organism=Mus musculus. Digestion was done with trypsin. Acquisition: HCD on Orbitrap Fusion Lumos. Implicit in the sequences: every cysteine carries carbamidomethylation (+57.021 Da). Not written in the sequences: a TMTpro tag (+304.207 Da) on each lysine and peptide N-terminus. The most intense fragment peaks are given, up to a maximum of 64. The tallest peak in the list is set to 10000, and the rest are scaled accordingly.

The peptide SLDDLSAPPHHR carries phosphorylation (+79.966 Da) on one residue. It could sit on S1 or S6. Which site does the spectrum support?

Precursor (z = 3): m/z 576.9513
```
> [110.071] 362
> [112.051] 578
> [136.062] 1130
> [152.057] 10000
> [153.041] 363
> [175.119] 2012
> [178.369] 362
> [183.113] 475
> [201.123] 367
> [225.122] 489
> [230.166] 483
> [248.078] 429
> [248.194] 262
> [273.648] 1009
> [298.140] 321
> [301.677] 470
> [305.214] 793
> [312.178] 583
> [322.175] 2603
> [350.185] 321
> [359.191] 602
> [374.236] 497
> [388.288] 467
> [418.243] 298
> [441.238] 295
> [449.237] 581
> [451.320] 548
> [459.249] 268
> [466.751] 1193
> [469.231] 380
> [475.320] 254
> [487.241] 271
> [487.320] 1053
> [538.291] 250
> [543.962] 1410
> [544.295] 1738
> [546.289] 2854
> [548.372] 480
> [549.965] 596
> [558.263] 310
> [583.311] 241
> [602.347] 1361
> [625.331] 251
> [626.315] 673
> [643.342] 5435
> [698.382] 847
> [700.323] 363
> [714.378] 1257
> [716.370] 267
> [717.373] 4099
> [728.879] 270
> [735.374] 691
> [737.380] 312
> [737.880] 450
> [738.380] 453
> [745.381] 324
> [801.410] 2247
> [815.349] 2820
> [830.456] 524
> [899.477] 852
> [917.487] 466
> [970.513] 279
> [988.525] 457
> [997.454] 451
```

The modification lies on S1, hence S(ph)LDDLSAPPHHR. Looking at y7 at 801.410 and b4 at 815.349, the match is with S1, not with S6.

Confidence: confident
Assigned peaks:
y5	643.34
b4-H3PO4	717.37
y4	546.29
b4	815.35
y5 2+	322.18
y7	801.41
y1	175.12
parent-H3PO4 3+	544.30
b3-H3PO4	602.35
y6	714.38
b2-H3PO4	487.32
y4 2+	273.65
cleaved tag	305.21
y5-NH3	626.32
y2	312.18
y3	449.24
b5-H3PO4	830.46
y3 2+	225.12
int LS-H2O	183.11
b6-H3PO4	917.49
b7-H3PO4	988.53
b6-H2O	997.45
int PPHH	469.23
int LS	201.12
b3	700.32
H immonium	110.07
b11-H3PO4 2+	728.88